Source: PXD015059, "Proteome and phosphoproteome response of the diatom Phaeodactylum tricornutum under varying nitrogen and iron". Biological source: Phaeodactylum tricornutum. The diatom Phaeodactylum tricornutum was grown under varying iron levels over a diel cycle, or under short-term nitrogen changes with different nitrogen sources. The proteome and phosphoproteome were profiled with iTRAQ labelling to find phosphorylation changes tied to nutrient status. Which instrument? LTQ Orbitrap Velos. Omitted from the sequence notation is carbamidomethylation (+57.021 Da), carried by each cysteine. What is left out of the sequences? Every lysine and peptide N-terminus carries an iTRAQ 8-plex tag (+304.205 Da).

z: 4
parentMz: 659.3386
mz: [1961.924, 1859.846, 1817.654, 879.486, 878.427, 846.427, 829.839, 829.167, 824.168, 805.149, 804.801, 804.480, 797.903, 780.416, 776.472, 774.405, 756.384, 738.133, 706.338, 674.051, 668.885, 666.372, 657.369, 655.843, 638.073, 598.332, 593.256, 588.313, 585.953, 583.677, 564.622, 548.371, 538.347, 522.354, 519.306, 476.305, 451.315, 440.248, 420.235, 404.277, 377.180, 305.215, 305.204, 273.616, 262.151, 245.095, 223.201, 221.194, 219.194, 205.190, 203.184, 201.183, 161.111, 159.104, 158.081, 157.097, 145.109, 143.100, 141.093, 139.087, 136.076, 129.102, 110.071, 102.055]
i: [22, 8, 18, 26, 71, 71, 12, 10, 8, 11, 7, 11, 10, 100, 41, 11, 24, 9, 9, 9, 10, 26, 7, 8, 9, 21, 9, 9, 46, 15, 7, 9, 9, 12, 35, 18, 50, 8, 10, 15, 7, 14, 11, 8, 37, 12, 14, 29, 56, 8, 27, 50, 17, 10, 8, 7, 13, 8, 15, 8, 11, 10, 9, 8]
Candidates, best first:
* VDFNVPM[+15.9949]NSDGKITDDSR, 0.85
* VDFNVP[+15.9949]MNSDGKITDDSR, 0.10
Modifications: oxidation on M7
Bonds covered: 12 of 17
Precursor neutral mass: 2633.325 Da
Annotated peaks, taking the likeliest candidate: 262.15 is y2, 377.18 is y3, 593.26 is y5, 706.34 is y6, 598.33 is y8++, 655.84 is y9++, 756.38 is y11++, 878.43 is y13++, 585.95 is y13+++, 404.28 is b1, 519.31 is b2, 666.37 is b3, 780.42 is b4, 879.49 is b5, 846.43 is y13-CH4SO++, 305.22 is intact tag